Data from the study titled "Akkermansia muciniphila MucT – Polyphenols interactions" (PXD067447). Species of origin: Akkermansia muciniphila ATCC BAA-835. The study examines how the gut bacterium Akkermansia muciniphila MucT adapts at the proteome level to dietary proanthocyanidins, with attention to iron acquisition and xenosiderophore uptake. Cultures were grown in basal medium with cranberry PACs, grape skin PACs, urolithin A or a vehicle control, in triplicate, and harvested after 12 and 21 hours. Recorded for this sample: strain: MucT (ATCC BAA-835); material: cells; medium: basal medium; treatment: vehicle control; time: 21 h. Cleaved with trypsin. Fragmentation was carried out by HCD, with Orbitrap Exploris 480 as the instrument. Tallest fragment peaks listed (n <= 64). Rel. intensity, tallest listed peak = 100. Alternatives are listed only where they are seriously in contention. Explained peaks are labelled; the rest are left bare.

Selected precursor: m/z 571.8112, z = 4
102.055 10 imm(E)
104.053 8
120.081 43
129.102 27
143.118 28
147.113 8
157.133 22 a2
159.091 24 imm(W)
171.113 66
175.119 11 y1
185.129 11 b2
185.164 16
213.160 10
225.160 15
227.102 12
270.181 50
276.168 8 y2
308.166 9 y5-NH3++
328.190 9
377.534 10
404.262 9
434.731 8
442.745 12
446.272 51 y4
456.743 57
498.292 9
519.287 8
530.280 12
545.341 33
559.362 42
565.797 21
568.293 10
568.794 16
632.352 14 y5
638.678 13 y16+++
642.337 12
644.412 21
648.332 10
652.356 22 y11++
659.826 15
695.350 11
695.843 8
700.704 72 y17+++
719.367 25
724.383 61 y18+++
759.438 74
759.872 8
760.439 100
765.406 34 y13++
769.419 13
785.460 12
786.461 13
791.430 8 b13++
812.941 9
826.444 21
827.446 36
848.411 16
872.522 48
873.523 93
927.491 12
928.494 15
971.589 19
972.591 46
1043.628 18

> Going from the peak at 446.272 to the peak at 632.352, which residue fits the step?
For a gap of 186.080, the match is tryptophan (W), with residue mass 186.079.

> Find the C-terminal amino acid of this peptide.
Arginine, R.

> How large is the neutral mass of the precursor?
It comes to 2283.216 Da, via (m/z − 1.00728) × 4.

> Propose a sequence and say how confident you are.
LAWIRDPELRTETAWGLTR - confident, 99%
Apparently also in the isolation window: VAVIDVVALSR (2+, m/z 571.35): b2 171.113, b3 270.181, b5 498.292, y5 545.341, y6 644.412, y7 759.438, y8 872.522, y9 971.589